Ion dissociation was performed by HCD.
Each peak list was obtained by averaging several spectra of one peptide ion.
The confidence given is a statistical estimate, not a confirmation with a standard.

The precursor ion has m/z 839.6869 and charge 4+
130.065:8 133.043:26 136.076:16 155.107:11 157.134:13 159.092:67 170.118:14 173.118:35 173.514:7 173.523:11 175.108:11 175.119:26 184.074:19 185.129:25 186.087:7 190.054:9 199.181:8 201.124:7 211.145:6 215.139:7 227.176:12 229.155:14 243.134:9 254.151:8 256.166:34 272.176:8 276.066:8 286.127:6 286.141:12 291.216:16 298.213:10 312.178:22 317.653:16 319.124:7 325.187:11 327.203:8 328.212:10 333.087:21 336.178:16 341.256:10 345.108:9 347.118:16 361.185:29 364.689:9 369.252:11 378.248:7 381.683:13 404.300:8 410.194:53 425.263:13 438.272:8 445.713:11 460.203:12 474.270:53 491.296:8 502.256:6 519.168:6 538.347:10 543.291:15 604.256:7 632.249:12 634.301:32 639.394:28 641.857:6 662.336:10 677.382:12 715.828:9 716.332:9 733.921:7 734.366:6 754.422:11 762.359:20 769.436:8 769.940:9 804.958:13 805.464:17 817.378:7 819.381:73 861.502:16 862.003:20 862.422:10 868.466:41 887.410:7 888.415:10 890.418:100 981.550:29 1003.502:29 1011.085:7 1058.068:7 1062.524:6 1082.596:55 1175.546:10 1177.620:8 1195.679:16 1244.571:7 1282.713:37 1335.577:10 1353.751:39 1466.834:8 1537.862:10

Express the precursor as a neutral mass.
3354.718 Da, obtained as 4 × (m/z − 1.00728).

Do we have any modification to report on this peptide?
Yes, it is modified: an iTRAQ 4-plex tag on the N-terminus, carbamidomethylation on C4 and carbamidomethylation on C11.

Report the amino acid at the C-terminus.
Arginine, R.

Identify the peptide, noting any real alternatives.
1. (itraq4)-TDIC(cam)QGALGDC(cam)WLLAAIASLTLNDTLLHR (confidence 99%)

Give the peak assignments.
175.119,y(1)
312.178,y(2)
425.263,y(3)
538.347,y(4)
639.394,y(5)
754.422,y(6)
868.466,y(7)
981.550,y(8)
1082.596,y(9)
1195.679,y(10)
1282.713,y(11)
641.857,y(11)²⁺
1353.751,y(12)
677.382,y(12)²⁺
1466.834,y(13)
733.921,y(13)²⁺
1537.862,y(14)
769.436,y(14)²⁺
804.958,y(15)²⁺
861.502,y(16)²⁺
1011.085,y(18)²⁺
361.185,b(2)
474.270,b(3)
634.301,b(4)
762.359,b(5)
819.381,b(6)
890.418,b(7)
1003.502,b(8)
1175.546,b(10)
1335.577,b(11)
734.366,a(5)
862.422,a(7)
157.134,internal AL-CO
185.129,internal AL
186.087,internal QG
199.181,internal LL-CO
201.124,internal SL
215.139,internal LT
227.176,internal LL
256.166,internal LAA
276.066,internal DC(cam)
286.141,internal LGD
298.213,internal LLA
319.124,internal C(cam)W-CO
327.203,internal AAIA
333.087,internal GDC(cam)
347.118,internal C(cam)W
369.252,internal LLAA
460.203,internal C(cam)WL
519.168,internal GDC(cam)W
133.043,imm(C(cam))
159.092,imm(W)
769.940,y(14)²⁺ M+1
805.464,y(15)²⁺ M+1
862.003,y(16)²⁺ M+1

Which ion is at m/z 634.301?
mz=634.301; ion=b(4); description=the first 4 residues (TDIC), charge 1+